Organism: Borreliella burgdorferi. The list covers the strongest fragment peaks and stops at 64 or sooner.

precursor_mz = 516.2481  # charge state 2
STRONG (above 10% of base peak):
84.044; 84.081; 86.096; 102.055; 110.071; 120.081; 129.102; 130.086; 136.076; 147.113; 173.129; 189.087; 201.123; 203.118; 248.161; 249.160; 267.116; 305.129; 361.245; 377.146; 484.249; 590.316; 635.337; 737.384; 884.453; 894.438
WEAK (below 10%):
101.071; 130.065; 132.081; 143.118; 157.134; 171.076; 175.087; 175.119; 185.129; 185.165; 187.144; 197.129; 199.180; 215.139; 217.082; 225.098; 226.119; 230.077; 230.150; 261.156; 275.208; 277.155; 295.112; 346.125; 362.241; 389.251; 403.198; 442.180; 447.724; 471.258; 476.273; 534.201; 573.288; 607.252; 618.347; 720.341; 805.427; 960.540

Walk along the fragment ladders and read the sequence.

The 2+ precursor at m/z 516.2481 corresponds to a neutral mass of 1030.482 Da.

y series (read from the C-terminus; start 19.018, water plus a proton):
y1 147.113: +128.095 = K
y2 248.161: +101.048 = T
y3 361.245: +113.084 = L/I
y4 476.273: +115.028 = D
y5 590.316: +114.043 = N
y6 737.384: +147.068 = F
y7 884.453: +147.069 = F
The last y ion falls 147.04 short of MH+, which corresponds to M(+15.99)

For the b series, read from the N-terminus and start from a proton (1.007):
b2 295.112: +294.105 = maybe F + M(+15.99), or M + Y; order not shown
b3 442.180: +147.068 = F

Spectrum assigned to M(ox)FFNDLTK (calc. 1030.479 Da). The mass differences alone cannot distinguish L from I.

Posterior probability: 0.99
Fragment annotation: {"147.113": "y1", "248.161": "y2", "361.245": "y3", "476.273": "y4", "590.316": "y5", "737.384": "y6", "884.453": "y7", "295.112": "b2", "442.180": "b3", "129.102": "y1-H2O", "130.086": "y1-NH3", "230.150": "y2-H2O", "573.288": "y5-NH3", "607.252": "b5-CH4SO", "720.341": "b6-CH4SO", "267.116": "a2", "484.249": "prec-CH4SO++", "187.144": "internal LT-CO", "197.129": "internal LT-H2O", "215.139": "internal LT", "230.077": "internal ND", "377.146": "internal FND", "84.081": "imm K-NH3", "86.096": "imm L/I", "120.081": "imm F"}